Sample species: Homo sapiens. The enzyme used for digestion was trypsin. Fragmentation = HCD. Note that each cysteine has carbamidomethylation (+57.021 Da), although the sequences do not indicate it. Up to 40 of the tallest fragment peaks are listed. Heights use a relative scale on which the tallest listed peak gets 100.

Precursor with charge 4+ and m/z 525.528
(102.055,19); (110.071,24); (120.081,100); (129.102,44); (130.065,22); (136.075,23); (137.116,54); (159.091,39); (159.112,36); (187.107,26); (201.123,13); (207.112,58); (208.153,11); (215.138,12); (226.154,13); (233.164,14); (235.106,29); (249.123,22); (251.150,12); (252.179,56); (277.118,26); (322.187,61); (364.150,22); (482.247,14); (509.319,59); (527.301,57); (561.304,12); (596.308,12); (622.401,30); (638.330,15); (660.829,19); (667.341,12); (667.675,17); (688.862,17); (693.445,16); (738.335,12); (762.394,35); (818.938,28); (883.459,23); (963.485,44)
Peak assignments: y2 +FR at 322.187, y6 at 738.335, y8 +PK at 963.485, y8++ at 482.247, y12++ at 688.862, y13++ +F at 762.394, y14++ +L at 818.938, y15++ +E at 883.459, y16+++ +F at 638.330, y17+++ +S at 667.341, b2 +VS at 187.107, a2 at 159.112, int(SFE) at 364.150, imm E at 102.055, imm F at 120.081, y17+++ 13C at 667.675
Sequence: VSFELFADKVPKTAEN[Deamidated]FR (99%)
Modified residues: deamidation on N16 | Theoretical neutral mass: 2098.0735 Da | Intensity explained: 41% | Backbone bonds with an ion: 9 of 17 | Source protein: Peptidyl-prolyl cis-trans isomerase A (PPIA, P62937) | Stretches of unproven order: A7-V10, P11-K12, T13-N16, F17-R18